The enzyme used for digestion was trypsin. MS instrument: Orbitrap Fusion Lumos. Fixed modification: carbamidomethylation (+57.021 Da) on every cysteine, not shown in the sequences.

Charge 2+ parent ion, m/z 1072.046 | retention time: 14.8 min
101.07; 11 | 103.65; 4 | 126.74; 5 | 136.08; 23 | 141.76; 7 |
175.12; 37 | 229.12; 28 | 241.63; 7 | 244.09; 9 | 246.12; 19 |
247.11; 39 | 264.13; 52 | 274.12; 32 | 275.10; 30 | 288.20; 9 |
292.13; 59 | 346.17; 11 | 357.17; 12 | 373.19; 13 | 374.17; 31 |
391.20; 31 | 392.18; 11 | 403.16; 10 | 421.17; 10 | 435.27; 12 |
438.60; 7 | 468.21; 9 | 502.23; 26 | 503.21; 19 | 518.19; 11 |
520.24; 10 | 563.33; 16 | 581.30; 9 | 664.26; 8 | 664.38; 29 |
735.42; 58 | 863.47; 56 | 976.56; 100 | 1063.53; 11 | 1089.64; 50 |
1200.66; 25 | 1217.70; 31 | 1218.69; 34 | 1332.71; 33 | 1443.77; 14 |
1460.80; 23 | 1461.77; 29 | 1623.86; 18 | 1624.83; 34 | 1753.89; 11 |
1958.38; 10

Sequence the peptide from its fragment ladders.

The precursor at m/z 1072.046 with charge 2+ has a neutral mass of 2142.077 Da.

y series, C-terminal residue first, counted from water plus a proton (19.018):
y1 175.12: +156.10 = R
y2 288.20: +113.08 = L/I
y3 435.27: +147.07 = F
y4 563.33: +128.06 = Q
y5 664.38: +101.05 = T
y6 735.42: +71.04 = A
y7 863.47: +128.05 = Q
y8 976.56: +113.09 = L/I
y9 1089.64: +113.08 = L/I
y10 1217.70: +128.06 = Q
y11 1332.71: +115.01 = D
From the last y ion to the whole peptide (MH+): 810.37 = an unassigned stretch

Start at 1.007 (a proton) and follow the b series from the N-terminus:
b2 292.13: +291.12 = possibly Q + Y (order not shown)
b3 391.20: +99.07 = V
b4 520.24: +129.04 = E

b 520.24 plus y 1332.71 differs from the neutral mass plus two protons by 291.14 = possibly K + Y (order not shown)

Partial sequence: (291.12 Da)VE(291.14 Da)DQLLQATQFLR. Mass does not tell L from I, so L stands for either.

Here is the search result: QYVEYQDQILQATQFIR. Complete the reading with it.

QY accounts for the 291.12 gap (calc. 291.122).
YQ accounts for the 291.14 gap (calc. 291.122).
Its calculated mass is 2142.075 Da, and the precursor gives 2142.077.

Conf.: 0.99
Assignments: 101.07 a1, 136.08 immonium Y, 175.12 y1, 229.12 internal VE, 244.09 internal QD, 264.13 a2, 274.12 b2-H2O, 275.10 b2-NH3, 288.20 y2, 292.13 b2, 357.17 internal DQI, 373.19 b3-H2O, 374.17 b3-NH3, 391.20 b3, 392.18 internal YVE, 403.16 internal EYQ-H2O, 421.17 internal EYQ, 435.27 y3, 502.23 b4-H2O, 503.21 b4-NH3, 520.24 b4, 563.33 y4, 664.38 y5, 735.42 y6, 863.47 y7, 976.56 y8, 1063.53 precursor-NH3++, 1089.64 y9, 1200.66 y10-NH3, 1217.70 y10, 1332.71 y11, 1443.77 y12-NH3, 1460.80 y12, 1623.86 y13